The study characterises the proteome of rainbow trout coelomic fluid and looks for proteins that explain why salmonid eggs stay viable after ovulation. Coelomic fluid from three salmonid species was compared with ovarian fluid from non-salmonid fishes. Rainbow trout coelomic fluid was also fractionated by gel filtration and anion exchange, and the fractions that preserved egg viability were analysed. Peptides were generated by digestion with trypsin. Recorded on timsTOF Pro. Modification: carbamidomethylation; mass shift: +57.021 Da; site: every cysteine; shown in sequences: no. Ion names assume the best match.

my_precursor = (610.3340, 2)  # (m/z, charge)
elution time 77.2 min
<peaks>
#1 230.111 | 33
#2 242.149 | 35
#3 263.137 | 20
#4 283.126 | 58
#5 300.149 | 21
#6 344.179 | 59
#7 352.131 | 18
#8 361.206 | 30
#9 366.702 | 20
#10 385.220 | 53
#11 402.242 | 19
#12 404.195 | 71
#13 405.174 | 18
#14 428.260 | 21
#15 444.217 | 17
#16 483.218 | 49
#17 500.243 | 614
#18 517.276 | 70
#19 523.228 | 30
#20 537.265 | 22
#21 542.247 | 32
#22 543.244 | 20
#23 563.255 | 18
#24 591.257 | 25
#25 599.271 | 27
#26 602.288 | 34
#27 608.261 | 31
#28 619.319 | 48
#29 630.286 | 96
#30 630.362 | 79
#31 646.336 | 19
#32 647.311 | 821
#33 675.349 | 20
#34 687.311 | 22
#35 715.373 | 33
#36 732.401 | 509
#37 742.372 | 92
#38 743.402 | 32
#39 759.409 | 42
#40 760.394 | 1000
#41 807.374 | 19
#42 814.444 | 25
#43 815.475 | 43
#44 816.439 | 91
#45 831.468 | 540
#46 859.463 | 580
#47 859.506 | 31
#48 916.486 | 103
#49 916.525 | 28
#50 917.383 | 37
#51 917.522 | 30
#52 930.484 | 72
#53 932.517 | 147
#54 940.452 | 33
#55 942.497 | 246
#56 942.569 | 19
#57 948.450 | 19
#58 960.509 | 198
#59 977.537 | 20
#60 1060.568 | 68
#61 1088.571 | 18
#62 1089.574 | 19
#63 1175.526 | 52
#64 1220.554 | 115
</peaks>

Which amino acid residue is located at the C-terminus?
L/I = leucine or isoleucine.

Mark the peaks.
b6 (760.39) | b5 (647.31) | b4 (500.24) | b7 (859.46) | a7 (831.47) | a6 (732.40) | b8-H2O (942.50) | b8 (960.51) | a8 (932.52) | b5-NH3 (630.29) | a9 (1060.57) | y3-NH3 (344.18) | b3 (385.22) | b4-NH3 (483.22) | a5 (619.32) | y2-H2O (242.15) | int. TQ (230.11) | y3 (361.21) | b9 isotope (1089.57) | b9 (1088.57)

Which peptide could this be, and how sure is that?
1. RLDDFIVTQL - 0.99

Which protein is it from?
Inter-alpha-trypsin inhibitor heavy chain H3-like (LOC116041553, A0A8C9ZUM7, Sander lucioperca), residues 884 to 893; it is shared, with other genes numbering 1.

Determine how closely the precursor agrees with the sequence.
Expected m/z 610.3377; deviation -6.1 ppm.

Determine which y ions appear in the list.
y3.